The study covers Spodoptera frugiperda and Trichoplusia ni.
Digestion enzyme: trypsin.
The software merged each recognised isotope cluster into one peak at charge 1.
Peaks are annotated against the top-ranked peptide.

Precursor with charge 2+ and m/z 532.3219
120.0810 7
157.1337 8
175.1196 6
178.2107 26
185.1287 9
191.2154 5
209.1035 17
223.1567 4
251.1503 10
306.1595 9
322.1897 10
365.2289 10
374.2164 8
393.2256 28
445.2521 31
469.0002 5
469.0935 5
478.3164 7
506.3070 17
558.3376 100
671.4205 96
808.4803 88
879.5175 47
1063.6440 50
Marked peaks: y1 +R 175.1196 | y4 +AAG 374.2164 | y5 +A 445.2521 | y6 +L 558.3376 | y7 +L 671.4205 | y8 +H 808.4803 | y9 +A 879.5175 | b2 +AL 185.1287 | b4 +AH 393.2256 | b5 +L 506.3070 | a2 157.1337 | a4 365.2289 | a5 478.3164 | p 1063.6440 | internal AH 209.1035 | internal HL-28 223.1567 | internal HL 251.1503 | internal LAH 322.1897
Peptide candidates:
#1 ALAHLLAAAGR | 0.99
Molecular formula: C47H82N16O12
Monoisotopic mass: 1062.6298 Da
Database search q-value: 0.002
Protein's organism: Trichoplusia ni
Observed mass: 1062.629 Da
Cleavage: one end was not made by the enzyme